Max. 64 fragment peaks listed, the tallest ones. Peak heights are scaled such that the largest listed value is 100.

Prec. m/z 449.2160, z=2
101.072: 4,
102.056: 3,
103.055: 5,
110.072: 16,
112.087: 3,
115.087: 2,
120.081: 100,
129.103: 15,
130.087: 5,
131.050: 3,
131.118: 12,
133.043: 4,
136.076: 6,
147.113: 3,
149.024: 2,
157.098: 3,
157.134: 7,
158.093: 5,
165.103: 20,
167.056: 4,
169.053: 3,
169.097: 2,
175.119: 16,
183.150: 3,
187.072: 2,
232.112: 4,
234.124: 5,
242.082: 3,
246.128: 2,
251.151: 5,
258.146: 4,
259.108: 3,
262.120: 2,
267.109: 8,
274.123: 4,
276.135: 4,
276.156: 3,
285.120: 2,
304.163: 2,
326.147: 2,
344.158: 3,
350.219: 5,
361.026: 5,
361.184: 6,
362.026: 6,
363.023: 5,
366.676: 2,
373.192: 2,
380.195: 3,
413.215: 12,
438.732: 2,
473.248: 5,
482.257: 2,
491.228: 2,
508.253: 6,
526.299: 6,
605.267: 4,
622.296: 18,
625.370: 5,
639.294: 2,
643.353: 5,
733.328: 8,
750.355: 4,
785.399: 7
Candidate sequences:
#1 FQNFGER (0.99)
Modifications: none | Chemical formula: C40H56N12O12 | Precursor error: +3.8 ppm | Matched intensity: 47% | Backbone bonds with an ion: 6 of 6 | Species: Equus caballus
Labelled peaks:
120.081,immonium F
622.296,y5
175.119,y1
733.328,y6-NH3
361.184,y3
508.253,y4
158.093,y1-NH3
234.124,int NF-CO
276.135,b2
750.355,y6
605.267,y5-NH3
101.072,immonium Q
344.158,y3-NH3
259.108,b2-NH3
102.056,immonium E
112.087,immonium R-NH3
187.072,int GE
304.163,y2
262.120,int NF
491.228,y4-NH3
366.676,y6-H2O^2+

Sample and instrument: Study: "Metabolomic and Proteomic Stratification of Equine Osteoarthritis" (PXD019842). Sample origin: Equus caballus. The sample: material: synovial fluid; extract: native (no depletion). Proteins were proteolysed with trypsin. Instrument used: Q Exactive.